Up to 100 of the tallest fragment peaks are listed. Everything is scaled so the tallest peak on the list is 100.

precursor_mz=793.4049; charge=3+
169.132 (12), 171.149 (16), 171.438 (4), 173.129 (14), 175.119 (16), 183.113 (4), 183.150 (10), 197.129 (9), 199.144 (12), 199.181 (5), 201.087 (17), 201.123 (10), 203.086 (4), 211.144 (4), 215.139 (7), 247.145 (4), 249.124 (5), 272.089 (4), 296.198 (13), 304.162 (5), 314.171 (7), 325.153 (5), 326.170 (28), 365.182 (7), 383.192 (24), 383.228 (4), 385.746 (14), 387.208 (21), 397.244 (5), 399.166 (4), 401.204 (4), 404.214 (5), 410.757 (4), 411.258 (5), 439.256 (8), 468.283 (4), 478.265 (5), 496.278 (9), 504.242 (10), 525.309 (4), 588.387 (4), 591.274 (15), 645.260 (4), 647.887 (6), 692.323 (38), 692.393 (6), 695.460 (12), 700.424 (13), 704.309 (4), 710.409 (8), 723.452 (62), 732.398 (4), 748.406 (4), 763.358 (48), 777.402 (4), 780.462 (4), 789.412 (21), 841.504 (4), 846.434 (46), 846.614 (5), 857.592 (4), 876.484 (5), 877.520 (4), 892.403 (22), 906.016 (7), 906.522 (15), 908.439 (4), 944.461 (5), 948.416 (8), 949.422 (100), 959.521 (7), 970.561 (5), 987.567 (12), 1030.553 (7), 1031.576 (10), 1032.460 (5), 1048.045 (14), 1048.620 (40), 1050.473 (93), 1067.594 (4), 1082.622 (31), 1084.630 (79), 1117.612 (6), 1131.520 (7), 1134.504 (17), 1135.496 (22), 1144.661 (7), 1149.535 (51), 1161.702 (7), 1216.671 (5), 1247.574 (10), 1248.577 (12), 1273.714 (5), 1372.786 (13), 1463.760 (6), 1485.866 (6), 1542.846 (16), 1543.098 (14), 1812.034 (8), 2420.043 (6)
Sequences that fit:
1) EALSILTISDSVVTGEATSAEER: 0.99
Formula: C99H168N26O41
Matched intensity: 35%
Backbone bonds with an ion: 14 of 22
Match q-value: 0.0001
Protein match: Uridine phosphorylase (deoD, A0A0B7GV64)
Residues: 194-216
Assignments: 175.119 -> y1 | 201.087 -> b2 | 304.162 -> y2 | 314.171 -> b3 | 383.192 -> b4-H2O | 401.204 -> b4 | 496.278 -> b5-H2O | 504.242 -> y4 | 591.274 -> y5 | 692.323 -> y6 | 710.409 -> b7-H2O | 763.358 -> y7 | 841.504 -> b8 | 892.403 -> y8 | 949.422 -> y9 | 1032.460 -> y10-H2O | 1050.473 -> y10 | 1131.520 -> y11-H2O | 1149.535 -> y11

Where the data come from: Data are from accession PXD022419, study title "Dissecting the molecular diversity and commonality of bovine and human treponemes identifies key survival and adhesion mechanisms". Sample conditions: organism: Treponema phagedenis; material: cell pellet. Protein digestion was performed with trypsin. The experiment used Q Exactive as its mass spectrometer.